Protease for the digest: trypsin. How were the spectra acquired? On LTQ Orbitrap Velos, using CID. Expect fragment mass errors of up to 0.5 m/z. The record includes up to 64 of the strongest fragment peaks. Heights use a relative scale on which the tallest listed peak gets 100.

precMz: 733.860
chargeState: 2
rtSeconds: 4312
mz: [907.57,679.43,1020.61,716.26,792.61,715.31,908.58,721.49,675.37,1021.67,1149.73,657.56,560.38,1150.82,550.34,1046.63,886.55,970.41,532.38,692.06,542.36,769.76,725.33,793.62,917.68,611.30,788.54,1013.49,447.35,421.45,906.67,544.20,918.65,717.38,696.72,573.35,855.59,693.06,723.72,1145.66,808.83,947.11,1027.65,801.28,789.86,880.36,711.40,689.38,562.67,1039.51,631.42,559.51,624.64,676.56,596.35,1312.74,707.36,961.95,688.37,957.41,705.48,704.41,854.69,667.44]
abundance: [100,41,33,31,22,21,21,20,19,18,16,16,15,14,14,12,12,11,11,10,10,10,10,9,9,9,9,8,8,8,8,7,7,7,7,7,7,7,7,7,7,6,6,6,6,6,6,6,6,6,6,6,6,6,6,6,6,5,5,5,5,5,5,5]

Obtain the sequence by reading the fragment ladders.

The precursor sits at m/z 733.860 with charge 2+, so the neutral mass is 1465.705 Da.

Here is the y series, read from the C-terminus and starting from water plus a proton (19.018):
y 421.45: +402.43 = a stretch that the mass alone does not identify
y 550.34: +128.89 = E
y 679.43: +129.09 = E
y 792.61: +113.18 = L/I
y 907.57: +114.96 = D
y 1020.61: +113.04 = L/I
y 1149.73: +129.12 = E
y 1312.74: +163.01 = Y
Gap from the last y ion to MH+: 153.97 = a gap consistent with G + P

The b-ion series, read from the N-terminus, with a start of 1.007 (one proton):
b 447.35: +446.34 = a stretch that the mass alone does not identify
b 560.38: +113.03 = L/I
b 675.37: +114.99 = D
b 788.54: +113.17 = L/I
b 1046.63: +258.09 = maybe E + E
b 1145.66: +99.03 = V
Going from the last b ion to the whole peptide (MH+ minus water): 303.04 = a gap consistent with F + R, or M(+15.99) + R

The steps fix {153.97}YELDLEEV{303.04}, where a mass stands for residues that they leave open. L is written for L/I.

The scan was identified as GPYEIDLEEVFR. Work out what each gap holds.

153.97 Da is GP, whose residues add up to 154.074.
303.04 Da is FR, whose residues add up to 303.170.
Total: 1465.709 Da calculated, 1465.705 Da from the precursor.

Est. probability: 0.99
Peak annotations: 421.45 is y3, 447.35 is b4, 532.38 is a5 or y4-H2O, 542.36 is b5-H2O, 550.34 is y4, 560.38 is b5, 675.37 is b6, 676.56 is b6 M+1, 679.43 is y5, 705.48 is y11²⁺, 788.54 is b7, 792.61 is y6, 793.62 is y6 M+1, 907.57 is y7, 908.58 is y7 M+1, 1020.61 is y8, 1021.67 is y8 M+1, 1046.63 is b9, 1145.66 is b10, 1149.73 is y9, 1150.82 is y9 M+1, 1312.74 is y10